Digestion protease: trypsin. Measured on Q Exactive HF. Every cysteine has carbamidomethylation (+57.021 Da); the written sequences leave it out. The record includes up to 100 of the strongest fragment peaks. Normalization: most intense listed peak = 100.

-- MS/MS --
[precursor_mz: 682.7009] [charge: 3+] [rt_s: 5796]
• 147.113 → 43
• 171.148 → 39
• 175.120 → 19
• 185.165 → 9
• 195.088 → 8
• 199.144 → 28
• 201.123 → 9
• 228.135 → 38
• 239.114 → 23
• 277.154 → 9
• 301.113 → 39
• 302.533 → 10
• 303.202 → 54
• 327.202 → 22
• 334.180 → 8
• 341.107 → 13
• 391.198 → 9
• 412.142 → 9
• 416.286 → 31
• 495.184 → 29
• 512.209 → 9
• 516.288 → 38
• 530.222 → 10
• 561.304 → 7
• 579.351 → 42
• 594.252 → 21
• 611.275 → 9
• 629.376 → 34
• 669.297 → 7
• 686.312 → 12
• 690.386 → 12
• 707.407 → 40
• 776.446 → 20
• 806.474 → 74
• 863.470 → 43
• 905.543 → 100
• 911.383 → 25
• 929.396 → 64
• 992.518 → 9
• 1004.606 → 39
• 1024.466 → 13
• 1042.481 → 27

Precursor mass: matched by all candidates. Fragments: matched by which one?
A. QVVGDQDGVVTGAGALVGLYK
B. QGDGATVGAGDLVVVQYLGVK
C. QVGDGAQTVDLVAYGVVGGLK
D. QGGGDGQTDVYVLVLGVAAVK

Answer: B (QGDGATVGAGDLVVVQYLGVK).

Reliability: secure, 99%
Fragment ions: 147.113 = y1+; 171.148 = int. VV-CO; 199.144 = int. VV; 201.123 = int. TV; 228.135 = int. VQ; 277.154 = int. YL; 301.113 = b3+; 303.202 = y3+; 327.202 = int. VVQ; 341.107 = b4-NH3+; 391.198 = int. VQY; 412.142 = b5-NH3+; 416.286 = y4+; 512.209 = b6-H2O+; 530.222 = b6+; 579.351 = y5+; 611.275 = b7-H2O+; 686.312 = b8+; 690.386 = y6-NH3+; 707.407 = y6+; 806.474 = y7+; 905.543 = y8+; 911.383 = b11-H2O+; 929.396 = b11+; 1004.606 = y9+; 1024.466 = b12-H2O+; 1042.481 = b12+